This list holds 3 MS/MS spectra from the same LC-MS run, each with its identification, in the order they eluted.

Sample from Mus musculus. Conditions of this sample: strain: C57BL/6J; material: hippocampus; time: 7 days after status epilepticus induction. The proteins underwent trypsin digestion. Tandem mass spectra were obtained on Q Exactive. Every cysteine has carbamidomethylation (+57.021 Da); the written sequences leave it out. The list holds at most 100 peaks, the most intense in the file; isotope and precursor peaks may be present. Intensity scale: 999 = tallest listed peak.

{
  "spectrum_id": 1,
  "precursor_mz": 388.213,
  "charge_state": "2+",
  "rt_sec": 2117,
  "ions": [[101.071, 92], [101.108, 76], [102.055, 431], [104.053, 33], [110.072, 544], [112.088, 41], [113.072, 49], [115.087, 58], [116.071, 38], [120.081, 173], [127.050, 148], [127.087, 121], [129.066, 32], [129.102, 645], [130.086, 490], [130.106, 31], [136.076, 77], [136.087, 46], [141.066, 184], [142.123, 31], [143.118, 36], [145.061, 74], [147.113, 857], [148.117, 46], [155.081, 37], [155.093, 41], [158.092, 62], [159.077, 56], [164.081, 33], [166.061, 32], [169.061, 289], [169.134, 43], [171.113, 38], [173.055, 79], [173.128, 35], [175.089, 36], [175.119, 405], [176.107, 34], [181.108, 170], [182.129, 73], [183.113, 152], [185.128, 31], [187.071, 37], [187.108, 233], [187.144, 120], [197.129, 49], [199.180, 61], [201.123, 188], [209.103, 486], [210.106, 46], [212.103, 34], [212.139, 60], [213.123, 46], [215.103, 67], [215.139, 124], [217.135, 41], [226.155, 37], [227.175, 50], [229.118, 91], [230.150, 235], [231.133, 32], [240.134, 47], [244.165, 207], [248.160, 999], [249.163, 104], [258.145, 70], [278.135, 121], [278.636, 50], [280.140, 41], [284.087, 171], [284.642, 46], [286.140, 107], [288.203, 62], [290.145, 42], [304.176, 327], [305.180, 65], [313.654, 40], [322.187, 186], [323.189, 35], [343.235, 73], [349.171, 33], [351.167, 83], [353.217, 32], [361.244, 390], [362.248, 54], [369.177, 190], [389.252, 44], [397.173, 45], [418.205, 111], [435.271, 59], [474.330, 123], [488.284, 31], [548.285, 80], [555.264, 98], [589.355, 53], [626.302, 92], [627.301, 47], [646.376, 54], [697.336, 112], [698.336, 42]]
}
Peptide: EGDLLTK
Reliability: 99%
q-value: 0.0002
Neutral mass: 774.411 Da
Peak identities:
imm K	101.108
a1+	102.055
y1-H2O+	129.102
y1-NH3+	130.086
y1-H2O+ iso1	130.106
y1+	147.113
y1+ iso1	148.117
a2+	159.077
b2-H2O+	169.061
b2+	187.071
y2-H2O+	230.150
y2-NH3+	231.133
y2+	248.160
y2+ iso1	249.163
b3-H2O+	284.087
int GDL	286.140
y3-H2O+	343.235
y3+	361.244
y3+ iso1	362.248
b4-H2O+	397.173
y4+	474.330
y5+	589.355
y6+	646.376

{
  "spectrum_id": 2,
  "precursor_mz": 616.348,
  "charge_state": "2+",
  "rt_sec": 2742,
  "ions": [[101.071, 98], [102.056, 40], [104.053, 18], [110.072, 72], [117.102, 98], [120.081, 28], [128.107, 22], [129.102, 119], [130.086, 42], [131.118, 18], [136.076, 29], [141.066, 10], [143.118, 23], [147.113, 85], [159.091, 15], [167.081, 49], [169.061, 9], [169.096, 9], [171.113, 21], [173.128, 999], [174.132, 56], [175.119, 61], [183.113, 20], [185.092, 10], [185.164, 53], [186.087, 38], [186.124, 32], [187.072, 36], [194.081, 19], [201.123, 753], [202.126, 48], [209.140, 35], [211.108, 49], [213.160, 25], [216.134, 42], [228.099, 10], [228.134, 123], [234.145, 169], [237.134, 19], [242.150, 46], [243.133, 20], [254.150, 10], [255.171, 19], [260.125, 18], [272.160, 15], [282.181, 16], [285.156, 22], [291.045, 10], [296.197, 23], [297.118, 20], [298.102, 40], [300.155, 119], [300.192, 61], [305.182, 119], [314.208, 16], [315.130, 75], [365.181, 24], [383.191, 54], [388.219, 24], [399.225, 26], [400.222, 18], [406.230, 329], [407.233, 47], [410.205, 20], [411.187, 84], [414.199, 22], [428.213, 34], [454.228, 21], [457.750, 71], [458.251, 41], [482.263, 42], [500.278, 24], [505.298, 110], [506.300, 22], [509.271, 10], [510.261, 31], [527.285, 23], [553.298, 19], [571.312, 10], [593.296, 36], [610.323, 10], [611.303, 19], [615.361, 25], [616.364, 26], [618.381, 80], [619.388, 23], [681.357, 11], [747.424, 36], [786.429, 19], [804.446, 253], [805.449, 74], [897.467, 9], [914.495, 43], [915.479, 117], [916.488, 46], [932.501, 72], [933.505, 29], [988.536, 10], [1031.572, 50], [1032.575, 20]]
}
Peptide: SLVQGELVTASK
Reliability: 99%
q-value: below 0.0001
Neutral mass: 1230.681 Da
Peak identities:
imm Q	101.071
imm E	102.056
y1-H2O+	129.102
y1-NH3+	130.086
y1+	147.113
int GE-H2O	169.061
a2+	173.128
a2+ iso1	174.132
b2-H2O+	183.113
int LV-CO	185.164
int QG	186.087
int GE	187.072
b2+	201.123
b2+ iso1	202.126
int LV	213.160
y2-H2O+	216.134
int VQ	228.134
y2+	234.145
int EL	243.133
int VTA-H2O	254.150
int TAS	260.125
int VTA	272.160
b3-H2O+	282.181
int VQG	285.156
int LVT-H2O	296.197
int QGE-H2O	297.118
int GEL	300.155
b3+	300.192
y3+	305.182
int LVT	314.208
int QGE	315.130
y4-H2O+	388.219
int GELV	399.225
y4+	406.230
y4+ iso1	407.233
int VQGE	414.199
int QGEL	428.213
y9-H2O++	457.750
y9-H2O++ iso1	458.251
y5+	505.298
y5+ iso1	506.300
y6+	618.381
y6+ iso1	619.388
y7+	747.424
y8-H2O+	786.429
y8+	804.446
y8+ iso1	805.449
y9-H2O+	914.495
y9-NH3+	915.479
y9-NH3+ iso1	916.488
y9+	932.501
y9+ iso1	933.505
y10+	1031.572
y10+ iso1	1032.575

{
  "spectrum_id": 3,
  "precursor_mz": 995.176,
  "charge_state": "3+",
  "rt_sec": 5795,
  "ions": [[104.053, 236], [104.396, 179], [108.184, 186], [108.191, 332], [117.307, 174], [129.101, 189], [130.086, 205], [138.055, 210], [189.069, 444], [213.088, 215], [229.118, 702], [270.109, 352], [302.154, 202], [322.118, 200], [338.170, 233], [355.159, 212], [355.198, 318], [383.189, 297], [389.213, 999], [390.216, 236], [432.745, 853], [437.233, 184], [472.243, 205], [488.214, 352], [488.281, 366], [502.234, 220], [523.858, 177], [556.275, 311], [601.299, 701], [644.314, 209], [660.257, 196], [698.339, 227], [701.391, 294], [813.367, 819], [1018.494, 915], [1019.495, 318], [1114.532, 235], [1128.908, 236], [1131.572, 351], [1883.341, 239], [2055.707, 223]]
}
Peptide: GMVEALPDGLSVEDILNVLGMENVVNQK
Reliability: 90%
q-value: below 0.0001
Neutral mass: 2982.506 Da
Peak identities:
imm M	104.053
y1-H2O+	129.101
y1-NH3+	130.086
b2+	189.069
int PD	213.088
int VE	229.118
int PDG	270.109
int LGM	302.154
int LPDG	383.189
y3+	389.213
y3+ iso1	390.216
b5+	488.214
y4+	488.281
b6+	601.299
y6+	701.391
y9+	1018.494
y9+ iso1	1019.495
y10+	1131.572